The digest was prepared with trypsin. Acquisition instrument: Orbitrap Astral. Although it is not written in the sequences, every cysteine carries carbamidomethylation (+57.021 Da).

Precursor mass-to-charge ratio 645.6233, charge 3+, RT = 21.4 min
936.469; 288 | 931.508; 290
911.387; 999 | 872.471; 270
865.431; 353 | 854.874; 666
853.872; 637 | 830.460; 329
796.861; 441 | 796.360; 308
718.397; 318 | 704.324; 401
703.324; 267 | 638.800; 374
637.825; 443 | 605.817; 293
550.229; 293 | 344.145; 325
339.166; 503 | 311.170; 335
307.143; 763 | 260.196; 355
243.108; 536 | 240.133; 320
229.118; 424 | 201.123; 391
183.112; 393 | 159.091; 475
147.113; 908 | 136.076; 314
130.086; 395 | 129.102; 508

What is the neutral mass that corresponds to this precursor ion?
A neutral mass of 1933.848 Da follows from (m/z − 1.00728) × 3.

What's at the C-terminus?
Lysine, written K.

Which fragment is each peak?
147.11: y1 +K | 307.14: y2 +C | 550.23: y4 +NE | 638.80: y10++ | 703.32: y11++ +E | 796.36: y12++ +W | 853.87: y13++ +D | 911.39: y14++ +D | 229.12: b2 +LD | 344.15: b3 +D | 129.10: y1-H2O | 130.09: y1-NH3 | 201.12: a2 | 243.11: int(QN) | 159.09: imm(W) | 796.86: y12++ isotope

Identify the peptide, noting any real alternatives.
LDDWELRDDVQNECK
Posterior probability: 0.99
Runners-up: nothing close